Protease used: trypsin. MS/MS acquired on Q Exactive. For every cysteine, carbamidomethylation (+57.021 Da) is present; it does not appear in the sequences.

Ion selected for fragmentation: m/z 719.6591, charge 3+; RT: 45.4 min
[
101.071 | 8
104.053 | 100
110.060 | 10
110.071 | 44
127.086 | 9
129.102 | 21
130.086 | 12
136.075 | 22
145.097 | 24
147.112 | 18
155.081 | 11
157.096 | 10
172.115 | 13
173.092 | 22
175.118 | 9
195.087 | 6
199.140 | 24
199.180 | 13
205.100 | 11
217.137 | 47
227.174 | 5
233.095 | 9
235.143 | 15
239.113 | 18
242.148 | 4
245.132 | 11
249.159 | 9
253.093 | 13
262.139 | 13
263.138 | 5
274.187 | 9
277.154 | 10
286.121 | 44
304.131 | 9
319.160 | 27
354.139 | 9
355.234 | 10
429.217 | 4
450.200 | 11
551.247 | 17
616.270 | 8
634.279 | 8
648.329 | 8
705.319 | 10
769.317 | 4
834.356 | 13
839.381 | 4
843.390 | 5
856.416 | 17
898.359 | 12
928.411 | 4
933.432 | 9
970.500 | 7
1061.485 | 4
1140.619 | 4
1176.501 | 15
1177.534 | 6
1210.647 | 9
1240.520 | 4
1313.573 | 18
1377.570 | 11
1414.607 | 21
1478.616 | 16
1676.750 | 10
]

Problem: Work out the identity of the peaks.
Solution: 101.071 is imm. Q, 104.053 is imm. M, 110.071 is imm. H, 129.102 is y1-H2O, 130.086 is y1-NH3, 136.075 is imm. Y, 145.097 is a2, 147.112 is y1, 155.081 is b2-H2O, 173.092 is b2, 205.100 is int(TM-CO), 217.137 is int(MI-CO), 233.095 is int(TM), 235.143 is int(YV-CO), 239.113 is int(TH), 245.132 is int(MI), 249.159 is int(IY-CO), 253.093 is int(HD), 262.139 is y2, 263.138 is int(YV), 277.154 is int(IY), 286.121 is b3-H2O, 304.131 is b3, 319.160 is y3, 354.139 is int(THD), 450.200 is y4, 551.247 is y5, 634.279 is y6-CH4SO, 705.319 is y7-CH4SO, 769.317 is y7, 898.359 is y8, 933.432 is y9-CH4SO, 1061.485 is y10-CH4SO, 1240.520 is y11, 1313.573 is y12-CH4SO, 1377.570 is y12, 1478.616 is y13, 1676.750 is y15-CH4SO

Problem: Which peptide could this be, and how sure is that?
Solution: ATMIYVTHDQVEAM[Oxidation]TMGDK
Conf.: almost certain
Not ruled out: -

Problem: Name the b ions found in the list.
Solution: b2 and b3.

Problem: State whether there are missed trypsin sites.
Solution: None were missed.